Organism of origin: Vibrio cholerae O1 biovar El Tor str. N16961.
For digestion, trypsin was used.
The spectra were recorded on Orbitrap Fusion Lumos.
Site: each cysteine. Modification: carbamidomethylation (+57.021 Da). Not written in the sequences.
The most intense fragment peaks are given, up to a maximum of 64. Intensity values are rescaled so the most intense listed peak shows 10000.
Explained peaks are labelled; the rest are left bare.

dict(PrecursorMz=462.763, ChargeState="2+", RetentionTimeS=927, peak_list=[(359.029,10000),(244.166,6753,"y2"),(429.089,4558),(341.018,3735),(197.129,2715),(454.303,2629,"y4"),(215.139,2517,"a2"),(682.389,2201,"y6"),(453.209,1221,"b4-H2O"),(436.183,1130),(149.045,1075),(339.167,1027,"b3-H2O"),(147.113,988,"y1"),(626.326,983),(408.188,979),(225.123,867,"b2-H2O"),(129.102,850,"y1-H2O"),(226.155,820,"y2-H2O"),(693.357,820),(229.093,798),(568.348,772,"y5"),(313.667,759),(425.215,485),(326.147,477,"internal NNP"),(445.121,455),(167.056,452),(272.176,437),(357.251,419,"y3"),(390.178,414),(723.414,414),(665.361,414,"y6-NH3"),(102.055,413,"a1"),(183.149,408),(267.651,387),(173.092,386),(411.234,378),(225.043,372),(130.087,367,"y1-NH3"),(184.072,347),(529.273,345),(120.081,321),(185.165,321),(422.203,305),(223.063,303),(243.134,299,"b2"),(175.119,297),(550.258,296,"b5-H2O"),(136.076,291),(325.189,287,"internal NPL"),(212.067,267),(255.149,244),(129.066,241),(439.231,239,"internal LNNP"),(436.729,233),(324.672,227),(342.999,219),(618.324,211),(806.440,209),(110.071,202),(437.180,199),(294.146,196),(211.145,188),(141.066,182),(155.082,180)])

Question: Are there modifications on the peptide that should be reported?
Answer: Negative.

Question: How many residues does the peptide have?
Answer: A total of 8 residues.

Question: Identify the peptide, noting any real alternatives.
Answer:
1) ELNNPLPK | high, 99%

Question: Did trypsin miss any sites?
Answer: The peptide contains none.